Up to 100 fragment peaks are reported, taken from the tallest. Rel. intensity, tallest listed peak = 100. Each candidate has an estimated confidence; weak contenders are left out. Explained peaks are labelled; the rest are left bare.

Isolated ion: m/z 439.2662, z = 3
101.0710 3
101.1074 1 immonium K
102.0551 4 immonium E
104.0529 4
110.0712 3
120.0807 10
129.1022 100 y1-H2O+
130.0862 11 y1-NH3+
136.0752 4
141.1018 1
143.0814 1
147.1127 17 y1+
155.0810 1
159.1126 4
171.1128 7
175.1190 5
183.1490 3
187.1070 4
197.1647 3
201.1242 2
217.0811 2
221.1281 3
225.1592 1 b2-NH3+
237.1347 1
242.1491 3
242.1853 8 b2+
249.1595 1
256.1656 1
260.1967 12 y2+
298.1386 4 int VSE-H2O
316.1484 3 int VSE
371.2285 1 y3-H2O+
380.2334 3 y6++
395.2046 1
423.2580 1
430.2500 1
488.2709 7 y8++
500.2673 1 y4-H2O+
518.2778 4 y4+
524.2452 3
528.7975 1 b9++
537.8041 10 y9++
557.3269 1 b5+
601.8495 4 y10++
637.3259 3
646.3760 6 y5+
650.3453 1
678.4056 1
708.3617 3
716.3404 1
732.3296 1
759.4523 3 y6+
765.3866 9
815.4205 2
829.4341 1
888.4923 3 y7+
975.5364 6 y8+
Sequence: LKVSELKEELK, almost certain, 99%
Explained intensity: 69%; Protein's organism: Homo sapiens; Neutral mass: 1314.777 Da

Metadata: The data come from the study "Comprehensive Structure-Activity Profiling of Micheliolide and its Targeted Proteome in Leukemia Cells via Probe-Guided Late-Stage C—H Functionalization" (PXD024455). The material is from Homo sapiens. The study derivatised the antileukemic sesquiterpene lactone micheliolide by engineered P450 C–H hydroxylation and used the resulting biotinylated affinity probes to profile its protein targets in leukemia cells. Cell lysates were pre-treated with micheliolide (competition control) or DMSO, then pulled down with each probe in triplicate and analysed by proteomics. Sample details: strain: M9-ENL1; material: cell lysate; extract: neutravidin pull-down with biotinylated micheliolide probe. Protease: trypsin. How were the spectra acquired? On Q Exactive Plus, using HCD.